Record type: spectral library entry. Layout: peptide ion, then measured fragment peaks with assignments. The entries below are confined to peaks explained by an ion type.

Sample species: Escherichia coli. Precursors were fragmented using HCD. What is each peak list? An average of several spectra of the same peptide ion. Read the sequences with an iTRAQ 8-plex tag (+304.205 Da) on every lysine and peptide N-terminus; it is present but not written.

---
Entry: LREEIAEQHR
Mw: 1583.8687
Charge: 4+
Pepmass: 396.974
MZ: [416.747,110.072,175.120,102.056,312.180,473.290,423.213,440.238,352.225,101.072,508.809,212.110,569.284,158.094,287.703,156.594,832.487,305.211,640.320,551.273,295.153,418.298,573.331]
y: [999,541,478,315,208,199,150,135,125,119,112,96,92,91,82,76,74,70,55,49,49,43,38]
ann: ["b4^2","immonium H","y1","immonium E","y2","b5^2","y3-17","y3","b3^2","immonium Q","b6^2","y3-17^2","y4","y1-17","b2^2","y2^2","b4","tag ion","y5","y4-18","y2-17","b1","b7^2"]
How sure: very high